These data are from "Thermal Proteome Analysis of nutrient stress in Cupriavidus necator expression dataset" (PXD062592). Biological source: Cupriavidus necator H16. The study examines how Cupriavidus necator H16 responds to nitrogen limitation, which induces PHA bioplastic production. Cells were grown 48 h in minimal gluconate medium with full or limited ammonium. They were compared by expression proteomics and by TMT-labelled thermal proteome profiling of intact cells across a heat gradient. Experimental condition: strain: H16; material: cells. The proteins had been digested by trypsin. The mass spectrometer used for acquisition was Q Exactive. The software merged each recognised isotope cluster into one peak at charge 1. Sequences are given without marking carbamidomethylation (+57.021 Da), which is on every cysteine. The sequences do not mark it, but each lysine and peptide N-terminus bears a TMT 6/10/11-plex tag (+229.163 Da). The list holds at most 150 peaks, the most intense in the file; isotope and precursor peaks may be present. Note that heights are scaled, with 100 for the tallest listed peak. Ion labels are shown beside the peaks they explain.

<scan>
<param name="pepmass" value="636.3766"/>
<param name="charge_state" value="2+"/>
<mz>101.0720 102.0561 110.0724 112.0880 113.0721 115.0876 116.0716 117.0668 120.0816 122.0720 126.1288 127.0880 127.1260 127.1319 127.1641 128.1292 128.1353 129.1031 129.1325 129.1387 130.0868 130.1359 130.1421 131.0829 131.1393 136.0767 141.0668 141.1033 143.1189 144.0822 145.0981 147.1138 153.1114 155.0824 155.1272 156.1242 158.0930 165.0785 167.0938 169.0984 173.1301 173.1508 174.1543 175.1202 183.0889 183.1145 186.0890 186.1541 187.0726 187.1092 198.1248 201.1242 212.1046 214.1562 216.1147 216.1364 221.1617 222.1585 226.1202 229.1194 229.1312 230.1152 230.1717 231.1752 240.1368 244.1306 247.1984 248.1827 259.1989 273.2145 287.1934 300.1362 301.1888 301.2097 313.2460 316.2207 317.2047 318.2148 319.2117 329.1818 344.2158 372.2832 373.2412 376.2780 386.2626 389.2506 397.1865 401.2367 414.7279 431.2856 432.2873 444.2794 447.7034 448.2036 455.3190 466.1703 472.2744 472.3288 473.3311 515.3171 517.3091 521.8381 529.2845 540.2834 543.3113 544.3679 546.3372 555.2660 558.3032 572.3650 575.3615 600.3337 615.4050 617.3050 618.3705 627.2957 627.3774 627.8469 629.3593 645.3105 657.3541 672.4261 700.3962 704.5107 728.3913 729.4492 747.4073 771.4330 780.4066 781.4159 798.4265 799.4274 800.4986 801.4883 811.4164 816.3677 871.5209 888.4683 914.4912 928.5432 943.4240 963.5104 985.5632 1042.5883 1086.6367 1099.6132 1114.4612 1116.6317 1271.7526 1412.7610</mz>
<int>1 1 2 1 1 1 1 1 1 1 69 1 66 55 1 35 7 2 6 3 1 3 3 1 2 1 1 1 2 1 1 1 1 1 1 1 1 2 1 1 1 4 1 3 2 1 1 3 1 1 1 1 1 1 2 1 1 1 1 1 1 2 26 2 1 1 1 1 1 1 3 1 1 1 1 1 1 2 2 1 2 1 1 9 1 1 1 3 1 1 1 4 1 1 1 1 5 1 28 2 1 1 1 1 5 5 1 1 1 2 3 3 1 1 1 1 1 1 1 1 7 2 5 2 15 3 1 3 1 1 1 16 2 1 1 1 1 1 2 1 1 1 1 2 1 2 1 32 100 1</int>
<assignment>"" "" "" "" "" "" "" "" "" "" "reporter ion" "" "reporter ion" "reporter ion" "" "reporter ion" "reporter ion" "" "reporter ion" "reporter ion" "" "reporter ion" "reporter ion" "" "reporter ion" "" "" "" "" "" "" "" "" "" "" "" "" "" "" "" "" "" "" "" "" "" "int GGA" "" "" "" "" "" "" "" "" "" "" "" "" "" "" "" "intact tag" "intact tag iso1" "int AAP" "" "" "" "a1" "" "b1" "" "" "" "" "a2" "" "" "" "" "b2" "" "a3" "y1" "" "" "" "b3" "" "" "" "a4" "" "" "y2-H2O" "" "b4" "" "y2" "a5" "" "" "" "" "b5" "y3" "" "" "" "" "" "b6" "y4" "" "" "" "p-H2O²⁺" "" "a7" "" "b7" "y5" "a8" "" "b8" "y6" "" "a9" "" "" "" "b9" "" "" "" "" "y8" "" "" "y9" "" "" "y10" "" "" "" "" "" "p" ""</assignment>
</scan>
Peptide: GGGAAGGAAPK (prob. 99%)
PTMs: only the fixed ones
Calculated monoisotopic mass: 1270.7399 Da
Precursor error: -1.0 ppm
Bonds covered: 10 of 10
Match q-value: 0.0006
Protein match: Cytochrome c oxidase subunit 2 (ctaC, Q0KES8)
Residues: 388-398
Peptide ends: one end was not made by the enzyme